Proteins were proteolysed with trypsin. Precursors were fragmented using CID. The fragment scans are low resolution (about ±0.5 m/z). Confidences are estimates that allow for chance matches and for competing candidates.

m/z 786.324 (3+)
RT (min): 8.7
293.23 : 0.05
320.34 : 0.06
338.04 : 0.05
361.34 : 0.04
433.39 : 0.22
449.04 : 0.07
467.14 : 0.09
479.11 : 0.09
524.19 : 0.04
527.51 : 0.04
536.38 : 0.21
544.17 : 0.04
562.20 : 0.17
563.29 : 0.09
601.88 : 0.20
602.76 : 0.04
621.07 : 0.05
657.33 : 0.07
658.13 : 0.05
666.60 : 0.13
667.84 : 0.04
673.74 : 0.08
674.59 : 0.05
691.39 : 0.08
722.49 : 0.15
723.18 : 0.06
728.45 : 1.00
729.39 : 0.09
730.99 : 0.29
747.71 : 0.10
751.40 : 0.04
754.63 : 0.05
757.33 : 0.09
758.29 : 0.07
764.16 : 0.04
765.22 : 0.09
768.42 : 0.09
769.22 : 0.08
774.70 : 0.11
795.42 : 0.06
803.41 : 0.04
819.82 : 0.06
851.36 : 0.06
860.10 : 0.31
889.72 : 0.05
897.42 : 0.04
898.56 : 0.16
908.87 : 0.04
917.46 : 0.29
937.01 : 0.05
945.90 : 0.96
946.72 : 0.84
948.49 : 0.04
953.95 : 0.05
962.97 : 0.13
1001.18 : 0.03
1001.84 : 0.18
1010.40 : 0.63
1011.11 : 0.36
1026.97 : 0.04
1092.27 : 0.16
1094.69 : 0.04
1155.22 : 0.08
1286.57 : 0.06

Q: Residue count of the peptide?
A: 18 residues.

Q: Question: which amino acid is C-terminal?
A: It is lysine (K).

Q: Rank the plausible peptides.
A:
* SSYEGDEEEEMDHQEEGK[TMT6plex]: firm

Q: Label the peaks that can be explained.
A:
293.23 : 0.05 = ?
320.34 : 0.06 = ?
338.04 : 0.05 = b3
361.34 : 0.04 = ?
433.39 : 0.22 = y2
449.04 : 0.07 = ?
467.14 : 0.09 = b4
479.11 : 0.09 = y6++
524.19 : 0.04 = b5
527.51 : 0.04 = ?
536.38 : 0.21 = y7++
544.17 : 0.04 = ?
562.20 : 0.17 = y3
563.29 : 0.09 = ?
601.88 : 0.20 = y8++
602.76 : 0.04 = ?
621.07 : 0.05 = ?
657.33 : 0.07 = ?
658.13 : 0.05 = ?
666.60 : 0.13 = y9++
667.84 : 0.04 = ?
673.74 : 0.08 = ?
674.59 : 0.05 = ?
691.39 : 0.08 = y4
722.49 : 0.15 = ?
723.18 : 0.06 = ?
728.45 : 1.00 = y16+++
729.39 : 0.09 = ?
730.99 : 0.29 = y10++
747.71 : 0.10 = ?
751.40 : 0.04 = ?
754.63 : 0.05 = ?
757.33 : 0.09 = ?
758.29 : 0.07 = ?
764.16 : 0.04 = ?
765.22 : 0.09 = ?
768.42 : 0.09 = b7
769.22 : 0.08 = ?
774.70 : 0.11 = ?
795.42 : 0.06 = y11++
803.41 : 0.04 = ?
819.82 : 0.06 = ?
851.36 : 0.06 = ?
860.10 : 0.31 = y12++
889.72 : 0.05 = ?
897.42 : 0.04 = b8
898.56 : 0.16 = b15++
908.87 : 0.04 = ?
917.46 : 0.29 = y13++
937.01 : 0.05 = ?
945.90 : 0.96 = y14++
946.72 : 0.84 = ?
948.49 : 0.04 = ?
953.95 : 0.05 = ?
962.97 : 0.13 = b16++
1001.18 : 0.03 = ?
1001.84 : 0.18 = ?
1010.40 : 0.63 = y15++
1011.11 : 0.36 = ?
1026.97 : 0.04 = ?
1092.27 : 0.16 = y16++
1094.69 : 0.04 = ?
1155.22 : 0.08 = b10
1286.57 : 0.06 = b11

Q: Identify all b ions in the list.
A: b3, b4, b5, b7, b8, b10, b11, b15 and b16.

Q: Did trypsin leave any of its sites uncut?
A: No missed cleavages.